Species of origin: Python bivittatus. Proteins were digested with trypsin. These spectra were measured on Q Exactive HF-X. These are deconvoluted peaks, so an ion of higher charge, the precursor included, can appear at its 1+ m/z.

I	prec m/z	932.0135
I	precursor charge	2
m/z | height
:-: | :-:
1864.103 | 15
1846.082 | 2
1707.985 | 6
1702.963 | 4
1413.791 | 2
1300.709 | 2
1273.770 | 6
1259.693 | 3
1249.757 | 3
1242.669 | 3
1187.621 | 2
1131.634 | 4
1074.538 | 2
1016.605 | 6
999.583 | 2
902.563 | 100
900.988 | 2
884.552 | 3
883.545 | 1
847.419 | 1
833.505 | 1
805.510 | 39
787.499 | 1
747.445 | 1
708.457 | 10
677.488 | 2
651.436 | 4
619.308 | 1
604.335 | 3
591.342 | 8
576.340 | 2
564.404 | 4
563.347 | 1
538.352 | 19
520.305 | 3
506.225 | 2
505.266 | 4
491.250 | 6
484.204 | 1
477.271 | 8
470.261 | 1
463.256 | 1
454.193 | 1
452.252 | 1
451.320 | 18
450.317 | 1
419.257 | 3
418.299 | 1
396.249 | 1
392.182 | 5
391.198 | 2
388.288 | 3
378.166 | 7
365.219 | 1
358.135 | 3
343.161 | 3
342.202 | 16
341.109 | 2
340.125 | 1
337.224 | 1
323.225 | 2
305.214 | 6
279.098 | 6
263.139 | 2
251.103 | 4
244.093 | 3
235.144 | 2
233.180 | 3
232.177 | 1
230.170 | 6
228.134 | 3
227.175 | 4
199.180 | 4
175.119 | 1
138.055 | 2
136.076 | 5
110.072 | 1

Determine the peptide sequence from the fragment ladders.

With m/z 932.0135 and charge 2+, the precursor has a neutral mass of 1862.012 Da.

y series (read from the C-terminus; start 19.018, water plus a proton):
y1 451.320: +432.302 = K(+304.21)
y2 538.352: +87.032 = S
y3 651.436: +113.084 = L/I
y4 708.457: +57.021 = G
y5 805.510: +97.053 = P
y6 902.563: +97.053 = P
y7 1016.605: +114.042 = N
y8 1131.634: +115.029 = D
y9 1259.693: +128.059 = Q
Beyond the last y ion, up to the whole peptide (MH+): 603.33 = a stretch of undetermined residues

b series, read from the N-terminus, starting from a proton (1.007):
b2 227.175: +226.168 = a gap consistent with L/I + L/I
b3 342.202: +115.027 = D
b4 505.266: +163.064 = Y
b5 604.335: +99.069 = V
b7 847.419: +243.084 = possibly D + Q, or E + N, or G + W

These steps get as far as [226.168 Da]DYVQDNPPGLSK(tmtpro), leaving the gaps open. Mass does not tell L from I, so L stands for either.

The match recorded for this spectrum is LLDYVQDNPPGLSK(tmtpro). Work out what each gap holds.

226.168 Da is LL, whose residues add up to 226.168.
The whole peptide comes to 1862.011 Da, against 1862.012 measured.

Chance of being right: 0.99
Identified fragments:
- Imm-Y, 136.076
- a2, 199.180
- b2, 227.175
- VQ internal, 228.134
- YV-CO internal, 235.144
- QD internal, 244.093
- DY-CO internal, 251.103
- YV internal, 263.139
- DY internal, 279.098
- intact tag, 305.214
- b3, 342.202
- VQD internal, 343.161
- QDN internal, 358.135
- PPGL internal, 365.219
- DYV internal, 378.166
- YVQ internal, 391.198
- LDY internal, 392.182
- y1, 451.320
- PPGLS internal, 452.252
- a4, 477.271
- LDYV internal, 491.250
- b4, 505.266
- DYVQ internal, 506.225
- y2, 538.352
- a5, 576.340
- b5, 604.335
- y3, 651.436
- y4, 708.457
- y5-H2O, 787.499
- y5, 805.510
- b7, 847.419
- y6-H2O, 884.552
- y6, 902.563
- y7-NH3, 999.583
- y7, 1016.605
- y8, 1131.634
- y9-NH3, 1242.669
- y9, 1259.693